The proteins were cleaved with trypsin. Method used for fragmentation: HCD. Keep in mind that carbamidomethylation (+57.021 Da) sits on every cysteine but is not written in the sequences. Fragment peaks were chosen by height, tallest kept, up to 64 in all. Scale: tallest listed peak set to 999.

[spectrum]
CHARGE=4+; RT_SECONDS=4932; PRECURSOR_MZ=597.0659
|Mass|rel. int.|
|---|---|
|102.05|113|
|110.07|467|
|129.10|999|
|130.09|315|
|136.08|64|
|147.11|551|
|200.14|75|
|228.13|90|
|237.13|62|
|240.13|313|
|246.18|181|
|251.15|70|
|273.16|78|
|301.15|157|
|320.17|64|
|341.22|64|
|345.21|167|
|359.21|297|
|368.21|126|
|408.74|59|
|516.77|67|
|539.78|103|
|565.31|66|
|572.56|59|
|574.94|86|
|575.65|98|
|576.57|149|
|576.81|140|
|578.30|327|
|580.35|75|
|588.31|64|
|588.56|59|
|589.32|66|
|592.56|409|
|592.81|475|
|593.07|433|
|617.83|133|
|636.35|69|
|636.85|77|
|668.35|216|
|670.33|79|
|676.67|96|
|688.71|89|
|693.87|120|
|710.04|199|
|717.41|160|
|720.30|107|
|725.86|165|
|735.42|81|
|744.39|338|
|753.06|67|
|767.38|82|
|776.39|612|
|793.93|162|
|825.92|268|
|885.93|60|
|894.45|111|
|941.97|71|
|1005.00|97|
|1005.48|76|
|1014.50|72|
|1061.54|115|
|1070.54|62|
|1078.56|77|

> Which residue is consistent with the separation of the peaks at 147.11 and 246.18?
Peak-to-peak difference 99.07; matches valine (V), residue mass 99.07.

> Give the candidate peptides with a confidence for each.
EKNLLHVTDTGVGM[Oxidation]TREELVK
Probability correct: 0.99
Could also be: none close

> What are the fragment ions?
a1	102.05
immonium H	110.07
y1-H2O	129.10
y1-NH3	130.09
y1	147.11
int NL-CO	200.14
int NL	228.13
int HV	237.13
b2-H2O	240.13
y2	246.18
int LH	251.15
int NLL	341.22
b6-H2O++	359.21
b6++	368.21
b7-H2O++	408.74
b9-H2O++	516.77
y9++	539.78
b5-H2O	580.35
y10++	589.32
precursor-H2O++++	592.56
precursor-NH3++++	592.81
precursor-NH3++++ isotope	593.07
y11++	617.83
y12-CH4SO++	636.35
y12-CH4SO++ isotope	636.85
y12++	668.35
y13-CH4SO++	693.87
y19+++	710.04
b6-H2O	717.41
y13++	725.86
b6	735.42
y14-CH4SO++	744.39
y14-H2O++	767.38
y14++	776.39
y15-CH4SO++	793.93
y15++	825.92
y16-NH3++	885.93
y16++	894.45
b18-H2O++	1005.00
b18-NH3++	1005.48
y9-NH3	1061.54
b19++	1070.54
y9	1078.56

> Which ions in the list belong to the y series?
y1, y2, y9, y10, y11, y12, y13, y14, y15, y16 and y19.

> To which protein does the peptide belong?
Endoplasmin (HSP90B1, P14625), residues 141 to 161.

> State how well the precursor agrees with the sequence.
The theoretical m/z is 597.0665, which gives an error of -1.0 ppm.

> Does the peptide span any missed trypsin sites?
Missed cleavage count: 2; located after K2 and R16.